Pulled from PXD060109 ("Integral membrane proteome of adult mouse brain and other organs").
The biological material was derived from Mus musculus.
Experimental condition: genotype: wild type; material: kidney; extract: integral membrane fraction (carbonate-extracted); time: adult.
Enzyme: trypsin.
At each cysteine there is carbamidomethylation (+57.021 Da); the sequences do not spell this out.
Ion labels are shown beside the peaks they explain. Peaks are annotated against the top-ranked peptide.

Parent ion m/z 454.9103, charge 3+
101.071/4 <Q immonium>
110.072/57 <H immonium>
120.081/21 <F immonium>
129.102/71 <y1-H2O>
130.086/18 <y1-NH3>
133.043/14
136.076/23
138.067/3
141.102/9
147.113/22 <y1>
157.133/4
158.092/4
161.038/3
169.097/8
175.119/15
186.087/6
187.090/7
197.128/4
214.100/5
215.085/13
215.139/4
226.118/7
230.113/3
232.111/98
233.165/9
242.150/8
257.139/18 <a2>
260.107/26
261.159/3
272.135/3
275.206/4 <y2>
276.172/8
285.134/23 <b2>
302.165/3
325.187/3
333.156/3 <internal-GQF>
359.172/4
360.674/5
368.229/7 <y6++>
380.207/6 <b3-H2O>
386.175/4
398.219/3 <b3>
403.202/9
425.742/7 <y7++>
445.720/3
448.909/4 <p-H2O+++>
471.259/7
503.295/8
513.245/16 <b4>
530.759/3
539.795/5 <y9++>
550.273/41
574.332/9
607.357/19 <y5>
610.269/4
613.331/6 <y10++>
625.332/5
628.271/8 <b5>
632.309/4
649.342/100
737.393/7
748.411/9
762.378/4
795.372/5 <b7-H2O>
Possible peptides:
1. HFLDDKGQFKK | 0.99
Modified residues: none
Formula: C63H95N17O17
Theoretical neutral mass: 1361.7092 Da
Error: -0.1 ppm
Cleavages seen: 8 of 10
Order taken from the database: G7-F9